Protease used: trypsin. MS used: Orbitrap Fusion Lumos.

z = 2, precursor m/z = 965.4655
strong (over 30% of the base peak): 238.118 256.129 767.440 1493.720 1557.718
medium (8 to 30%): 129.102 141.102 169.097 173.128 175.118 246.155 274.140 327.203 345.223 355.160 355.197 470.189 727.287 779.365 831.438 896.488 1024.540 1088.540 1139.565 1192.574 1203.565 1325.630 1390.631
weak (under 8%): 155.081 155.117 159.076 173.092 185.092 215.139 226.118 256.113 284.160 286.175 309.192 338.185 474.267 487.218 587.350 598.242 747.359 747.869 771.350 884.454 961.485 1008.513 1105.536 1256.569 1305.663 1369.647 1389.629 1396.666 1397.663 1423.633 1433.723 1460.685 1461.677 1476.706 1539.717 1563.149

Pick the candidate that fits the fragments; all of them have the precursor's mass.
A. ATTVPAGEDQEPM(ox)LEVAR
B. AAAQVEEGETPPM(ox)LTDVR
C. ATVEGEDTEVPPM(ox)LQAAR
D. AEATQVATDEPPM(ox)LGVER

Answer: A

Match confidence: 99%
Annotation: b(2)-H2O (155.081); b(2) (173.092); y(1) (175.118); internal PAG (226.118); y(2) (246.155); b(3)-H2O (256.129); b(3) (274.140); y(3) (345.223); internal QEP (355.160); b(4)-H2O (355.197); internal DQEP (470.189); y(4) (474.267); internal EPM(ox)L (487.218); y(5) (587.350); internal PAGEDQ (598.242); y(14)-CH4SO²⁺ (747.359); y(7)-CH4SO (767.440); y(14)²⁺ (779.365); y(7) (831.438); y(8)-CH4SO (896.488); y(9)-CH4SO (1024.540); y(9) (1088.540); y(10)-CH4SO (1139.565); y(10) (1203.565); y(12)-CH4SO (1325.630); y(12) (1389.629); y(12)+i (1390.631); y(13)-CH4SO (1396.666); y(13)-CH4SO+i (1397.663); y(14)-CH4SO (1493.720); y(14)-H2O (1539.717); y(14) (1557.718)